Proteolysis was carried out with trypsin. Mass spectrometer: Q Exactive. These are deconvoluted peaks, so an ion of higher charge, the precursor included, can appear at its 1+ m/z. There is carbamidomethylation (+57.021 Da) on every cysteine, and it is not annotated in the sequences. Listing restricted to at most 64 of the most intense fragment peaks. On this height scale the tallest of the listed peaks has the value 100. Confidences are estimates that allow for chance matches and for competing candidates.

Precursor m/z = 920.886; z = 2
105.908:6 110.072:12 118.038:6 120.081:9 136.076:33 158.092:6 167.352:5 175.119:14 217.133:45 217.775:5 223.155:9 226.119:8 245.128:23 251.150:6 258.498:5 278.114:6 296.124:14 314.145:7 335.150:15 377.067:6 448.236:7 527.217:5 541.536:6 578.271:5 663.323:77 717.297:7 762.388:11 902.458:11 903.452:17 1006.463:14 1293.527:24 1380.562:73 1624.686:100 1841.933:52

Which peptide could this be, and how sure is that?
{"ESPFSGDDDEVSQLCR": 0.99}

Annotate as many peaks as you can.
* 1624.686 = y14
* 663.323 = y5
* 1380.562 = y12
* 217.133 = int PF-CO
* 1293.527 = y11
* 245.128 = int PF
* 335.150 = y2
* 296.124 = b3-H2O
* 175.119 = y1
* 1006.463 = y8
* 762.388 = y6
* 120.081 = imm(F)
* 448.236 = y3
* 158.092 = y1-NH3

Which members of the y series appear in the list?
y1, y2, y3, y5, y6, y8, y11, y12 and y14.